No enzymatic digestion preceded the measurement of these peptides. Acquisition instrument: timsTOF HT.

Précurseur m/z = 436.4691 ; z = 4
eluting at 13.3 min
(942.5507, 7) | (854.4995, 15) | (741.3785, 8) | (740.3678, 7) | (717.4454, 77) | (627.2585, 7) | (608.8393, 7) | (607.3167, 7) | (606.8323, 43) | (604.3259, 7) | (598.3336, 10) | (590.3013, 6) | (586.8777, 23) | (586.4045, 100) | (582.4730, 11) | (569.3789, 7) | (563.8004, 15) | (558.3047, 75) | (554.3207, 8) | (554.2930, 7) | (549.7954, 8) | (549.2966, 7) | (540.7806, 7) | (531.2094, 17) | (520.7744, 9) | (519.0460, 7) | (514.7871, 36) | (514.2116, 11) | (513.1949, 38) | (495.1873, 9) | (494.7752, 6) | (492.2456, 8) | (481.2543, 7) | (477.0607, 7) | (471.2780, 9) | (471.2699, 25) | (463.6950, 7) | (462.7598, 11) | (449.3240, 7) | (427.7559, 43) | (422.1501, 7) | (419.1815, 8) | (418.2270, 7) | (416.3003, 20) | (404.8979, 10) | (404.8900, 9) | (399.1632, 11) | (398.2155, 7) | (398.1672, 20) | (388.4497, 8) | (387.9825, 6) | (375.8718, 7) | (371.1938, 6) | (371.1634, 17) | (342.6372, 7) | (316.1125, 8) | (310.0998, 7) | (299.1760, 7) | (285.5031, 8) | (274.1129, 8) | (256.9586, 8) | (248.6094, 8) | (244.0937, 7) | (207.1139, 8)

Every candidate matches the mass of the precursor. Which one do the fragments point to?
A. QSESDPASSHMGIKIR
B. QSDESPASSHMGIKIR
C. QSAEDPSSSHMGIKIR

C

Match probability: 99%
Matched peaks:
ion	m/z
y7+++	285.5031
internal AED	316.1125
b4-H2O	398.1672
internal SSSH	399.1632
y11+++	404.8900
y3	416.3003
y7++	427.7559
y8-NH3++	462.7598
y8++	471.2699
b5-H2O	513.1949
y9++	514.7871
b5	531.2094
y10-H2O++	549.2966
y10-NH3++	549.7954
y10++	558.3047
y5-NH3	569.3789
y5	586.4045
y11++	606.8323
internal PSSSHM	627.2585
y6	717.4454
y7	854.4995